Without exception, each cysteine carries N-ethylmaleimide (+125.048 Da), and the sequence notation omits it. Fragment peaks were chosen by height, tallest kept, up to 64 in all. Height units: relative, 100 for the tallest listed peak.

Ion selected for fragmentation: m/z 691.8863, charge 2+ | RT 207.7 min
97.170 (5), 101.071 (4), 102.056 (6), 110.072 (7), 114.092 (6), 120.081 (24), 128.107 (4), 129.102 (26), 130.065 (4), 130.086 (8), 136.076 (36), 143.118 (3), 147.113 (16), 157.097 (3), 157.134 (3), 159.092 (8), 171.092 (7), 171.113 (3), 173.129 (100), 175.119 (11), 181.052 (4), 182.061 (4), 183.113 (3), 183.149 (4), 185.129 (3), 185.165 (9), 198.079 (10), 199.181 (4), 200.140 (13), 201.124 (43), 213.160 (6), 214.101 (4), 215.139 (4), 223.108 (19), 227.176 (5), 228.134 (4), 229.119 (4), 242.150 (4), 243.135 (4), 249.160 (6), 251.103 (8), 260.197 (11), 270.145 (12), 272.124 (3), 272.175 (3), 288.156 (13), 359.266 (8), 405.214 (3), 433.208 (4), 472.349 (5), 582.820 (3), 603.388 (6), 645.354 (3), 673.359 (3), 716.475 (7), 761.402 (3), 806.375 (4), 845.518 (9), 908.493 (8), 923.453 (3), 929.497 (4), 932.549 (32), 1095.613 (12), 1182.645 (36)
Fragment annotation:
mz,ion
147.113,y1 +K
260.197,y2 +L
359.266,y3 +V
472.349,y4 +L
603.388,y5 +M
716.475,y6 +L
845.518,y7 +E
932.549,y8 +S
1095.613,y9 +Y
1182.645,y10 +S
201.124,b2 +SL
288.156,b3 +S
129.102,y1-H2O
130.086,y1-NH3
582.820,y10-H2O++
183.113,b2-H2O
270.145,b3-H2O
433.208,b4-H2O
173.129,a2
185.165,internal-LV-CO
213.160,internal-LV
215.139,internal-EL-CO
223.108,internal-SY-CO
243.135,internal-EL
251.103,internal-SY
102.056,imm(E)
136.076,imm(Y)
Rank 1: SLSYSELMLVLK, 99%
Mods: none
Share of listed intensity explained: 69%
Bond coverage: 10 of 11
Order taken from the database: S1-L2

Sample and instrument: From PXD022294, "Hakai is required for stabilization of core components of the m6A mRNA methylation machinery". Sample from Drosophila melanogaster. Proteolysis: trypsin. Fragmentation was carried out by HCD, with Q Exactive Plus as the instrument.